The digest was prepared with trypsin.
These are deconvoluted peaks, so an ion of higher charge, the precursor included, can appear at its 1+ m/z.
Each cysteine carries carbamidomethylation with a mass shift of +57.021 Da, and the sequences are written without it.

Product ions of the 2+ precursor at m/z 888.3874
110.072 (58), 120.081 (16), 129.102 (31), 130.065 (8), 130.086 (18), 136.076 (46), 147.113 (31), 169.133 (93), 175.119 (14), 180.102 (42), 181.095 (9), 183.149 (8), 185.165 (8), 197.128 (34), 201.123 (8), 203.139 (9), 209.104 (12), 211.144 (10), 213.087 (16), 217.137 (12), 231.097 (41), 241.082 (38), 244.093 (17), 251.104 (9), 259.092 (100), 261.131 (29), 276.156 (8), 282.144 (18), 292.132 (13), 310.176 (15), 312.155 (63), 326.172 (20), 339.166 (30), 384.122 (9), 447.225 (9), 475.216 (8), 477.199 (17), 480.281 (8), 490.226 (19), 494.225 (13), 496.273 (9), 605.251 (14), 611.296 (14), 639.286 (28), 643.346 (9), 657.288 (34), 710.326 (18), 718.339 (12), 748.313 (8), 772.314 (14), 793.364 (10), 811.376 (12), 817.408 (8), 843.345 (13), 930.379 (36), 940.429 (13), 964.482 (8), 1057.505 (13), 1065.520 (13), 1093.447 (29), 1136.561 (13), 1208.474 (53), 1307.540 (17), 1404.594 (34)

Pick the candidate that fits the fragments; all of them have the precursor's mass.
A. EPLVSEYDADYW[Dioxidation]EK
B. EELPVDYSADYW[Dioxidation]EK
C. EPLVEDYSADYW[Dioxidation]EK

EELPVDYSADYW[Dioxidation]EK, choice B. b and y ions matched in the spectrum: 6 for A, 12 for B and 9 for C.

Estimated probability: 0.90
Marked peaks: 129.10: y1-H2O | 130.09: y1-NH3 | 136.08: immonium Y | 147.11: y1 | 169.13: int PV-CO | 183.15: int LP-CO | 197.13: int PV | 211.14: int LP | 231.10: a2 | 241.08: b2-H2O | 251.10: int YS | 259.09: b2 | 276.16: y2 | 312.16: int PVD | 475.22: int PVDY | 477.20: y3-NH3 | 494.23: y3 | 657.29: y4 | 772.31: y5 | 843.35: y6 | 930.38: y7 | 1093.45: y8 | 1208.47: y9 | 1307.54: y10 | 1404.59: y11